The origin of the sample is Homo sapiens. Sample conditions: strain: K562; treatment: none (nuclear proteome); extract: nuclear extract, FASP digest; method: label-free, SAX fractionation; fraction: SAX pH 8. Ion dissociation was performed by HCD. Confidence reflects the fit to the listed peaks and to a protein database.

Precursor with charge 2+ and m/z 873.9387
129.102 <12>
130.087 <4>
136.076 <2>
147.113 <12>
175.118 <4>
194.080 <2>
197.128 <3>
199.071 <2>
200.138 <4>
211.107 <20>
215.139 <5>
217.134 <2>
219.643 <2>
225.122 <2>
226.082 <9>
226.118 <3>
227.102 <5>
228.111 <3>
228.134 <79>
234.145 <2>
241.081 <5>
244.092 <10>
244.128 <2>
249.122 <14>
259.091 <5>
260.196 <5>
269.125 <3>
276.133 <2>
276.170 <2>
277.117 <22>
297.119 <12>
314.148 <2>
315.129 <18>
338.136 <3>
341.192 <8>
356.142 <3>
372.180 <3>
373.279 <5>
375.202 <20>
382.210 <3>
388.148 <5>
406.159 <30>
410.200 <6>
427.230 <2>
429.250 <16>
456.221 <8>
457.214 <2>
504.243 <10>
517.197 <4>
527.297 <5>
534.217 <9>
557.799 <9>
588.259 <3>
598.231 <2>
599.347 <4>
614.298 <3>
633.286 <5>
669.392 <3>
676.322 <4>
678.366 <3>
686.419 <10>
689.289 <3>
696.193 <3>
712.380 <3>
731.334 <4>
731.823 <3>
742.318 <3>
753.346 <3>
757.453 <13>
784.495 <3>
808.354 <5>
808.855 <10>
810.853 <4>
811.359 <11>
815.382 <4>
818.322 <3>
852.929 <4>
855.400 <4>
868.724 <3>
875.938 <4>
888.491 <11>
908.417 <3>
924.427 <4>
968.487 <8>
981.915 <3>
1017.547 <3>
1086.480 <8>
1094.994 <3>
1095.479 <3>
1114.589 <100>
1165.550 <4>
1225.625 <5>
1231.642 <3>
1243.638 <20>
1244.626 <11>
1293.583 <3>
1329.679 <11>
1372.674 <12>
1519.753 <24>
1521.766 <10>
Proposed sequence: VQFEEPEMANQALLK (firm, 99%)
Formula: C77H123N19O25S
Error: -1.7 ppm
Matched intensity: 61%
Organism: Homo sapiens
Residues whose order the peaks leave open: V1-Q2, P6-E7, N10-A12
Assignments: 129.10 y1-H2O; 130.09 y1-NH3; 147.11 y1; 200.14 a2; 211.11 b2-NH3; 227.10 internal EP; 228.13 b2; 241.08 internal EE-H2O; 249.12 internal FE-CO; 259.09 internal EE; 260.20 y2; 276.13 internal QF; 277.12 internal FE; 314.15 internal ANQ; 338.14 internal EEP-H2O; 356.14 internal EEP; 373.28 y3; 375.20 b3; 388.15 internal FEE-H2O; 406.16 internal FEE; 427.23 internal NQAL; 504.24 b4; 534.22 internal QFEE; 557.80 y10++; 633.29 b5; 669.39 y6-NH3; 686.42 y6; 757.45 y7; 888.49 y8; 1114.59 y10; 1225.63 y11-H2O; 1243.64 y11; 1372.67 y12; 1519.75 y13